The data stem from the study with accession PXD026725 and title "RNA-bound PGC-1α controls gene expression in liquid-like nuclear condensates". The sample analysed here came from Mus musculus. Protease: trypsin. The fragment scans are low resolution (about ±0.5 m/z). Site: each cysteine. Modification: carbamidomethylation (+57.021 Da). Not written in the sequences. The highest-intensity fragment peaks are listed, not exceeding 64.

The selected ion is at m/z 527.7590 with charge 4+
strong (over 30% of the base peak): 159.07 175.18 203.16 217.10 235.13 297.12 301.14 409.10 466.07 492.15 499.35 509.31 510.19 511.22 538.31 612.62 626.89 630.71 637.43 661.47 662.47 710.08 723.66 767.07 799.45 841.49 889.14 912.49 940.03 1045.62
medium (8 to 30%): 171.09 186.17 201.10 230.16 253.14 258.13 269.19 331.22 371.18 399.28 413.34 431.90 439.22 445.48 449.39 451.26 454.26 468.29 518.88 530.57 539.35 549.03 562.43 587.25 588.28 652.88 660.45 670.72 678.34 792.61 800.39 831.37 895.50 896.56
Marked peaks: 175.18: y1, 451.26: y3, 538.31: y4, 637.43: y5, 841.49: y7, 1045.62: y9, 630.71: y11^2+, 723.66: y13^2+, 767.07: y14^2+, 889.14: y16^2+, 626.89: y17^3+, 670.72: y18^3+, 468.29: b9^2+, 203.16: a2, 587.25: y10^2+ or y16-H2O^3+, 831.37: b8-NH3 or y15^2+, 539.35: y4 isotope
Possible identities:
- VMTDESGKSKGFGFVSFER, confident
Mods: none | Monoisotopic mass: 2107.0044 Da | Precursor neutral mass: 2107.007 Da | Residues whose order the peaks leave open: D4-E5, G7-K8, G11-F12, G13-F14, F17-E18